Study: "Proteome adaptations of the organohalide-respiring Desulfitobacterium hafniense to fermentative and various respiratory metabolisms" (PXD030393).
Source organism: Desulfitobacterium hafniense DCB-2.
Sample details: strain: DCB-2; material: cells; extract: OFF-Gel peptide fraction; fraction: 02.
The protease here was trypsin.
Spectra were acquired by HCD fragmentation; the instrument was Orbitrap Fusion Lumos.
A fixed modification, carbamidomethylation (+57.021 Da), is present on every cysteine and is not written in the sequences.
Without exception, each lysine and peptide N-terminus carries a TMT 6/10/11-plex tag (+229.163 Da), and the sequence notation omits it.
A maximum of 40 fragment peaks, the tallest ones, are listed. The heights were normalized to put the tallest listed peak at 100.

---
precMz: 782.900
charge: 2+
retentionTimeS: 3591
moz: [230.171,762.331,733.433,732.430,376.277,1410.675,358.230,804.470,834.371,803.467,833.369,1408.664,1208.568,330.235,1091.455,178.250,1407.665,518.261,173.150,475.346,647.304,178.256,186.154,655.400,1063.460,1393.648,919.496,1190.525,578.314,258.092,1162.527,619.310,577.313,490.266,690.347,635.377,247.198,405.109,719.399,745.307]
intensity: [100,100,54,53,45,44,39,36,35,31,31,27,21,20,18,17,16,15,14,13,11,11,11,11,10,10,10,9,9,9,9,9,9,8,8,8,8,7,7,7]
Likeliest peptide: QCEDAPCVK
Conf.: 0.99
Mods: only the fixed ones | Calculated mass: 1563.7791 Da | Intensity explained: 56% | Bonds covered: 8 of 8 | Species: Desulfitobacterium hafniense | Measured neutral mass: 1563.785 Da | Order not shown by the fragments: none
Matched peaks: {"230.171": "tag ion", "762.331": "b4", "732.430": "y4", "376.277": "y1", "358.230": "b1", "803.467": "y5", "833.369": "b5", "330.235": "a1", "518.261": "b2", "475.346": "y2", "647.304": "b3", "258.092": "int(PC)", "619.310": "a3", "490.266": "a2", "635.377": "y3", "405.109": "int(CED)", "745.307": "b4-NH3"}